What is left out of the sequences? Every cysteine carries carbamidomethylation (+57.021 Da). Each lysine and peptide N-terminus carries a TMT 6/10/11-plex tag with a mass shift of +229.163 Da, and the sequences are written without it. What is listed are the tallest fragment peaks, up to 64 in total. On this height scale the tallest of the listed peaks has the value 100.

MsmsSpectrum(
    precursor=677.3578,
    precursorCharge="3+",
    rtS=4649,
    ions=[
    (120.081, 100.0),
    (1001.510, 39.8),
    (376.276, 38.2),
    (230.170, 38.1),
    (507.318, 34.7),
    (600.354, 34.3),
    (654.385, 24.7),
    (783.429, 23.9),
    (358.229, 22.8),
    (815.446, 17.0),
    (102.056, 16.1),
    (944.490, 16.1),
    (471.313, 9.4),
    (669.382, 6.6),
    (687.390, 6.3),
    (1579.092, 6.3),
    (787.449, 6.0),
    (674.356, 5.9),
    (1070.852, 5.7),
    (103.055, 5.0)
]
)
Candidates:
#1 QLESQEGFVEFMK (99%)
Formula: C86[13C]8H146N18[15N]2O27S
Monoisotopic mass: 2029.0596 Da
Intensity explained: 95%
Protein: Fatty acid binding protein 1-B.1 (fabp1b.1, Q4VBT1)
Cleavage: one end was not made by the enzyme
Explained peaks: 102.056 immonium E, 120.081 immonium F, 230.170 whole tag, 358.229 b1, 376.276 y1, 471.313 b2, 507.318 y2, 600.354 b3, 654.385 y3, 669.382 b4-H2O, 687.390 b4, 783.429 y4, 787.449 a5, 815.446 b5, 944.490 b6, 1001.510 b7

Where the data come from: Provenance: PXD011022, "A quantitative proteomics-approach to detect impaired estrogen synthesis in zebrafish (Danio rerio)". Species sampled: Danio rerio. Tissue homogenized in urea/thiourea/CHAPS/TEAB; TCEP reduction, iodoacetamide alkylation, overnight trypsin digestion; TMT-6plex labelling and pooling; nanoLC gradient 5–95% acetonitrile, data-dependent acquisition on Q Exactive. The sample: material: liver; time: 21 days exposure. The peptides result from digestion with trypsin. MS/MS acquired on Q Exactive.